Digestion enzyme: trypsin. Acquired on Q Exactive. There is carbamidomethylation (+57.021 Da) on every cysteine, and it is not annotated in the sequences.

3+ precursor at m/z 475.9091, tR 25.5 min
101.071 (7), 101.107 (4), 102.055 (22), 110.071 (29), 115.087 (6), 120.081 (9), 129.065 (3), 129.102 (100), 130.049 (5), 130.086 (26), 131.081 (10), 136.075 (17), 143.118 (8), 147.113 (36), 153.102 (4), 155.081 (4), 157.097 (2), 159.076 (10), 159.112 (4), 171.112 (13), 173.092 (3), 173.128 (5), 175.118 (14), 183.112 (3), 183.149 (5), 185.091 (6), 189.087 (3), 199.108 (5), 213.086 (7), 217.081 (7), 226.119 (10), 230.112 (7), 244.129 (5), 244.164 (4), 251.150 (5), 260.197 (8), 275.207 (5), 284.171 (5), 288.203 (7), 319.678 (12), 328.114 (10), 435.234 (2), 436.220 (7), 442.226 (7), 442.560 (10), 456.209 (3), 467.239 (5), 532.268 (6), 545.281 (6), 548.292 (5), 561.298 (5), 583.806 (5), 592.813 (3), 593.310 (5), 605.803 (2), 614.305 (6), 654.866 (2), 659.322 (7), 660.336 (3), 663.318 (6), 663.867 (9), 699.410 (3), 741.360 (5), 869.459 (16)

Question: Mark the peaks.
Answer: 147.113 (y1 +K), 284.171 (y2 +H), 545.281 (y5 +GFG), 659.322 (y6 +N), 869.459 (y8 +PI), 435.234 (y8(2+)), 614.305 (y11(2+) +DDK), 442.226 (y12(3+) +P), 199.108 (b2 +TP), 129.102 (y1-H2O), 130.086 (y1-NH3), 605.803 (y11-NH3(2+)), 171.112 (a2), 328.114 (int(PDD)), 456.209 (int(PDDK)), 101.107 (immonium K), 110.071 (immonium H), 120.081 (immonium F), 442.560 (y12(3+) M+1)

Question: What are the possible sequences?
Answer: TPDDKPINGFGHK
Confidence: 99%